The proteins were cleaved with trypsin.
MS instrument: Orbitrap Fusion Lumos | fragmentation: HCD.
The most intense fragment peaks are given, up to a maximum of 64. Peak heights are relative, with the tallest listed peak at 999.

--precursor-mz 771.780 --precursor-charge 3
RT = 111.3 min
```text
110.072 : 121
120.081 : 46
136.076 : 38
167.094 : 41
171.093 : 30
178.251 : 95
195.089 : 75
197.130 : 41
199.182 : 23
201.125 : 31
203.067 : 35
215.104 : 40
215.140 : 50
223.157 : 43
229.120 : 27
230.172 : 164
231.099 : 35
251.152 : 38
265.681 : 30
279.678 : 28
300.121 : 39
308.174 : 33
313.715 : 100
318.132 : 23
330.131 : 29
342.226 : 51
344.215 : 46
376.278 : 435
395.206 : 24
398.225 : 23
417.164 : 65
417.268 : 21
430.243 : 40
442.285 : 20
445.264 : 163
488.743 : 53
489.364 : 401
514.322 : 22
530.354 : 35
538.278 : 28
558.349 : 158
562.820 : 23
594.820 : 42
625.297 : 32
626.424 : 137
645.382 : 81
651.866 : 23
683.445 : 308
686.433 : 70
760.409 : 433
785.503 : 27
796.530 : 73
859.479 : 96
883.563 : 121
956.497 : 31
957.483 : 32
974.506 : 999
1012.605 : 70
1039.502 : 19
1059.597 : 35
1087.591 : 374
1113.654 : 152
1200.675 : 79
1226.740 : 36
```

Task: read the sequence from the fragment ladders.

Precursor: m/z 771.780; charge: 3+; neutral mass: 2312.318 Da.

y ions in order from the C-terminus, measured from water plus a proton (19.018):
y1 376.278: +357.260 = K(+229.16)
y2 489.364: +113.086 = L/I
y3 626.424: +137.060 = H
y4 683.445: +57.021 = G
y5 796.530: +113.085 = L/I
y6 883.563: +87.033 = S
y7 1012.605: +129.042 = E
y8 1113.654: +101.049 = T
y9 1226.740: +113.086 = L/I
End of the y ladder to MH+: 1086.59 = an unassigned stretch

b ladder, read from the N-terminal end, beginning with a proton (1.007):
b1 344.215: +343.208 = N with the terminal +229.16
b2 445.264: +101.049 = T
b3 558.349: +113.085 = L/I
b4 645.382: +87.033 = S
b5 760.409: +115.027 = D
b6 859.479: +99.070 = V
b7 974.506: +115.027 = D
b8 1087.591: +113.085 = L/I
b9 1200.675: +113.084 = L/I

Peptide: (+229.16)-NTISDVDLITESLGHIK(+229.16) | calculated mass: 2312.299 Da. Note that the steps do not separate L from I.

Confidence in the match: very strong
Ions assigned: 110.072 [imm H]; 167.094 [internal GH-28]; 195.089 [internal GH]; 197.130 [internal TI-18]; 201.125 [internal IS]; 203.067 [internal SD]; 215.104 [internal DV]; 215.140 [internal TI]; 223.157 [internal HI-28]; 229.120 [internal DL]; 230.172 [cleaved tag]; 231.099 [internal TE]; 251.152 [internal HI]; 300.121 [internal TES-18]; 308.174 [internal LGH]; 313.715 [y3^2]; 318.132 [internal TES]; 330.131 [internal DVD]; 342.226 [y4^2]; 344.215 [b1]; 376.278 [y1]; 395.206 [internal SLGH]; 417.164 [internal SDVD]; 417.268 [a2]; 442.285 [y6^2]; 445.264 [b2]; 489.364 [y2]; 530.354 [a3]; 558.349 [b3]; 626.424 [y3]; 645.382 [b4]; 683.445 [y4]; 760.409 [b5]; 796.530 [y5]; 859.479 [b6]; 883.563 [y6]; 956.497 [b7-18]; 957.483 [b7-17]; 974.506 [b7]; 1012.605 [y7]; 1059.597 [a8]; 1087.591 [b8]; 1113.654 [y8]; 1200.675 [b9]; 1226.740 [y9]